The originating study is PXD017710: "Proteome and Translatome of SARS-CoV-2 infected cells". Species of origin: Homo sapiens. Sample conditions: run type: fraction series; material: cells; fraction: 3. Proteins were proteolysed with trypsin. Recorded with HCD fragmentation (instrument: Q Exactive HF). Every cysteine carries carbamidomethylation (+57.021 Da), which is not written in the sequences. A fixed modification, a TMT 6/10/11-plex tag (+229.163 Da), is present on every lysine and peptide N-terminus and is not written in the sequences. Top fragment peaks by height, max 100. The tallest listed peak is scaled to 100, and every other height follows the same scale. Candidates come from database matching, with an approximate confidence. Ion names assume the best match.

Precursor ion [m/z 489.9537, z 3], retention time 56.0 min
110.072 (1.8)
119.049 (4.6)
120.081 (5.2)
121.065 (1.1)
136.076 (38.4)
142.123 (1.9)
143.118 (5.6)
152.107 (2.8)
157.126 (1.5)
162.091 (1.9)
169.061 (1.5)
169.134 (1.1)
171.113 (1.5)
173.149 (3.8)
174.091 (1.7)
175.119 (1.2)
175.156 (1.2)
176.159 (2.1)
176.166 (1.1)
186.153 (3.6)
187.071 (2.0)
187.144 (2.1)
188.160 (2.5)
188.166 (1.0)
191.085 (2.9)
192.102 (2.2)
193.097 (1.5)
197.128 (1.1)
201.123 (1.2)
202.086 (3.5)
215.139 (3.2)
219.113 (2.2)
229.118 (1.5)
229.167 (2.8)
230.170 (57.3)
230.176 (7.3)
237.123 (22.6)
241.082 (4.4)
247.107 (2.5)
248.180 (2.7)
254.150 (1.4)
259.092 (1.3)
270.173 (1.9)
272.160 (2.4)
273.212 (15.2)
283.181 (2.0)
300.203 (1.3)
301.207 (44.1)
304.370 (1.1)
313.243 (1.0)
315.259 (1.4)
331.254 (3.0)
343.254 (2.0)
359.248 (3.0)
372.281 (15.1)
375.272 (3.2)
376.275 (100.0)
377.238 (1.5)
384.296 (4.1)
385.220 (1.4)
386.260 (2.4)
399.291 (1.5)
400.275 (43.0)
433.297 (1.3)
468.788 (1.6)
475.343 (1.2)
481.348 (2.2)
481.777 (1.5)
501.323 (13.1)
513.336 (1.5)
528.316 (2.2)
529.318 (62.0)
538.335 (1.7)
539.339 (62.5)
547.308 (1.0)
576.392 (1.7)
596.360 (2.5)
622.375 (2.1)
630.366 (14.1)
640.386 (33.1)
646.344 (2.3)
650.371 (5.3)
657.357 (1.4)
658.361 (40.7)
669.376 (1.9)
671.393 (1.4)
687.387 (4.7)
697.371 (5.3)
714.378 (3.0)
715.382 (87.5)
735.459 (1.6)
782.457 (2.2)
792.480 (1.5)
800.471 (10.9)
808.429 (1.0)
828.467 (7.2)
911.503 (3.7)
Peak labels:
376.275  y1 +K
539.339  y2 +Y
270.173  y2 2+
640.386  y3 +T
377.238  y4 2+ +L
301.207  b1 +A
400.275  b2 +V
529.318  b3 +E
658.361  b4 +E
715.382  b5 +G
828.467  b6 +L
359.248  y1-NH3
622.375  y3-H2O
735.459  y4-H2O
792.480  y5-H2O
697.371  b5-H2O
911.503  b7-H2O
273.212  a1
372.281  a2
501.323  a3
630.366  a4
687.387  a5
800.471  a6
143.118  internal GL-CO
169.061  internal EG-H2O
171.113  internal GL
187.071  internal EG
187.144  internal LT-CO
197.128  internal LT-H2O
201.123  internal VE-CO
215.139  internal LT
229.118  internal VE
241.082  internal EE-H2O
254.150  internal GLT-H2O
259.092  internal EE
272.160  internal GLT
136.076  imm(Y)
230.170  cleaved tag
Peptide: AVEEGLTYK, probability 0.99
Chemical formula: C61[13C]8H112N12[15N]2O20
Error: +0.4 ppm
Explained intensity: 82%
Backbone bonds with an ion: 8 of 8
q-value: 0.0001
Species: Homo sapiens
Measured neutral mass: 1466.839 Da
Order taken from the database: none